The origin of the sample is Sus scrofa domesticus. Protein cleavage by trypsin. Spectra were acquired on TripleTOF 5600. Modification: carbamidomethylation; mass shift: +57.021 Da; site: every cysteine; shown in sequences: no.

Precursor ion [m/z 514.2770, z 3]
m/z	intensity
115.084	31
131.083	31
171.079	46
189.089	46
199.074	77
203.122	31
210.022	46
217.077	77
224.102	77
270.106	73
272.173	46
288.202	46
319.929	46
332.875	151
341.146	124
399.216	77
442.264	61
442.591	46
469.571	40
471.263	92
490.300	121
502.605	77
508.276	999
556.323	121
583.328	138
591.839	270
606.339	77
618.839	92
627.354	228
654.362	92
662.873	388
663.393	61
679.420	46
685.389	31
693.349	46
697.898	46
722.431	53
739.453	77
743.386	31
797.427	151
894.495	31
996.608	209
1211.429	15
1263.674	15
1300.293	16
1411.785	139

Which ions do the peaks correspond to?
{"a2": 189.089, "b2-H2O": 199.074, "b3-H2O": 270.106, "y2": 272.173, "b4-H2O": 341.146, "y13^3": 471.263, "y8-NH3^2": 490.300, "prec-H2O^3": 508.276, "y9^2": 556.323, "y10-NH3^2": 583.328, "y10^2": 591.839, "y11-NH3^2": 618.839, "y11^2": 627.354, "y12-NH3^2": 654.362, "y12^2": 662.873, "y6-NH3": 722.431, "y6": 739.453, "y8": 996.608, "y13": 1411.785}

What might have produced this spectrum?
ESAAADTRPTIRPR
Reliability: near certain, 99%